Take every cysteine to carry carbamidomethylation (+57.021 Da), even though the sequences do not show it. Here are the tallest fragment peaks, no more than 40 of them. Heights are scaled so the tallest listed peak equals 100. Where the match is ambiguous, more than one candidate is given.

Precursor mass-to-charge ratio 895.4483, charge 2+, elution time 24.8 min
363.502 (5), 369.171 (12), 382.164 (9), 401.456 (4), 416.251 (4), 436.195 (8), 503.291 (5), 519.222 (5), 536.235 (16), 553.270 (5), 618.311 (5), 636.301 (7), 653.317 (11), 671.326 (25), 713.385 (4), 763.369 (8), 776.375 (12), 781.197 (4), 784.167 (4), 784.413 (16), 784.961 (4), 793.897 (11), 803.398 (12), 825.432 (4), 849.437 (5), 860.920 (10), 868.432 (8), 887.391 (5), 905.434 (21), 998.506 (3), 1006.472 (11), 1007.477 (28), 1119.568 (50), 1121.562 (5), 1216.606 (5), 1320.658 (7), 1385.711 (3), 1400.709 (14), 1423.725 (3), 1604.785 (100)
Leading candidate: ANPSTTVITESADISQR
Confidence: near certain, 99%
Modified residues: none
Formula: C73H124N22O30
Calculated mass: 1788.8854 Da
Mass error: -1.9 ppm
Explained intensity: 61%
Protein: NAD(P)-binding protein (PDIGIT_LOCUS2719, A0A9W4XR56)
Organism: Periconia digitata
Observed mass: 1788.882 Da
Assignments: 1604.785 -> y(15), 1119.568 -> y(10), 671.326 -> b(7), 905.434 -> y(8), 784.413 -> b(8), 1400.709 -> b(14), 776.375 -> y(7), 1006.472 -> y(9), 793.897 -> y(15)-H2O++, 653.317 -> b(7)-H2O, 868.432 -> b(9)-NH3, 503.291 -> y(4), 618.311 -> y(5)

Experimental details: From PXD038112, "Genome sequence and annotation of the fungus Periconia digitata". Taxon: Periconia digitata. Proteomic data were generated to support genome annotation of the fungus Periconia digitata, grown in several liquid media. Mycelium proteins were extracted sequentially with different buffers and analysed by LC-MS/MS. Mycelium ground in liquid nitrogen, sequential Tris/NaCl/urea/guanidine extraction, reduction, alkylation, trypsin digestion, C18 cleanup; nanoUHPLC timsTOF Pro PASEF DDA, Aurora C18 column, 57 min gradient. Sample details: strain: Y3 (CNCM I-4278); material: mycelium. Peptides were produced with trypsin as the protease. Acquisition was done on timsTOF Pro.